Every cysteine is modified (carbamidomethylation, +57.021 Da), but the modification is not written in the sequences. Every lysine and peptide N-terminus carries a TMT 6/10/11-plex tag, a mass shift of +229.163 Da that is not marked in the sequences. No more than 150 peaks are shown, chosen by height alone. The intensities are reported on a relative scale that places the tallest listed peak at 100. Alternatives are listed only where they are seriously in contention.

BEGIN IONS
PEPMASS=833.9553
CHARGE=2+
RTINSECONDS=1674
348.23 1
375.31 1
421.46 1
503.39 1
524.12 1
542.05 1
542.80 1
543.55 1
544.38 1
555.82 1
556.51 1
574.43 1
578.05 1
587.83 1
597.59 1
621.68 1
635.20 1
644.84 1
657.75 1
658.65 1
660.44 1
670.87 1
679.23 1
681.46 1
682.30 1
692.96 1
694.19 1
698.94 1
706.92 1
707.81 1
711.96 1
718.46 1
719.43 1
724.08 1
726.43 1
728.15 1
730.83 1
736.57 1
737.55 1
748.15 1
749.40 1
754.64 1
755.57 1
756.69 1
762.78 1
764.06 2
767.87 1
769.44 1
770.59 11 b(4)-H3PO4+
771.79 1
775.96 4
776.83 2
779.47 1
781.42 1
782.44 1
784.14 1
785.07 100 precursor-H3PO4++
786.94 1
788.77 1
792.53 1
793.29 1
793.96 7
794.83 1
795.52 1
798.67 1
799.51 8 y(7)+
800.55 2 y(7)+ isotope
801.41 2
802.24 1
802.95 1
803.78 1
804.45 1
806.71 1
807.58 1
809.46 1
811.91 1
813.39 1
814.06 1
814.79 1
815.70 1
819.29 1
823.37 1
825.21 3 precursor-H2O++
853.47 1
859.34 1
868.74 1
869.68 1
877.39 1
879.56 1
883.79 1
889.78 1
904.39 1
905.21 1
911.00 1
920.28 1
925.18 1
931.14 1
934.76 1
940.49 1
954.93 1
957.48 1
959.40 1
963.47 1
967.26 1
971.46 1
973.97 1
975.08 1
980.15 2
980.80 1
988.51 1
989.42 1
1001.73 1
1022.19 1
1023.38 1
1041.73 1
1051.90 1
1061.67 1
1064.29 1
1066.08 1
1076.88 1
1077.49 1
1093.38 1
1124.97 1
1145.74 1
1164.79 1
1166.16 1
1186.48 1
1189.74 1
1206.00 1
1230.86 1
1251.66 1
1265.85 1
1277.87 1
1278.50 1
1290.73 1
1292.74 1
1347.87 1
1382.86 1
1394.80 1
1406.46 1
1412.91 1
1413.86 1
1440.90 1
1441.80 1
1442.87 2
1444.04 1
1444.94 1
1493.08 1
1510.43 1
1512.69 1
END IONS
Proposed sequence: GKGS(ph)PQAQTVR, probability 60%
Observed mass: 1665.896 Da

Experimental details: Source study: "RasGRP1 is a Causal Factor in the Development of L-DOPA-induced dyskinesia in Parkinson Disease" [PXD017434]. Source species: Mus musculus. Experimental condition: material: striatum; treatment: L-DOPA; extract: phosphopeptide enrichment (Fe-NTA). The proteins were cleaved with trypsin. Data were collected with CID fragmentation on Orbitrap Fusion. Fragment m/z values are accurate only to about 0.5.